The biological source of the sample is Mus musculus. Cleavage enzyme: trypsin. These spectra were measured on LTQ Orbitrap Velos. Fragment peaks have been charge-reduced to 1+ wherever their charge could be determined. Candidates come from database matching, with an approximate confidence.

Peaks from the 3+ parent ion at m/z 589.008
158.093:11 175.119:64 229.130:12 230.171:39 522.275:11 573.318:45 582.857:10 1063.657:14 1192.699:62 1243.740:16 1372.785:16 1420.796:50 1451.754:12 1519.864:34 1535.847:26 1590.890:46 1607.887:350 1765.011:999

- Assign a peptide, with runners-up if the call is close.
  [+229.1629]-YEALK[+229.1629]EPMVAR
Match confidence: 0.99

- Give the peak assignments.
  - 158.09: y1-NH3
- 175.12: y1
- 229.13: y2-NH3
- 230.17: intact tag
- 522.28: b2
- 573.32: y5
- 1063.66: b5
- 1192.70: b6
- 1243.74: y9
- 1372.79: y10
- 1420.80: b8
- 1519.86: b9
- 1590.89: b10
- 1765.01: precursor

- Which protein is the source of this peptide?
  Spectrin alpha chain, non-erythrocytic 1 (Sptan1, P16546), residues 766 to 776.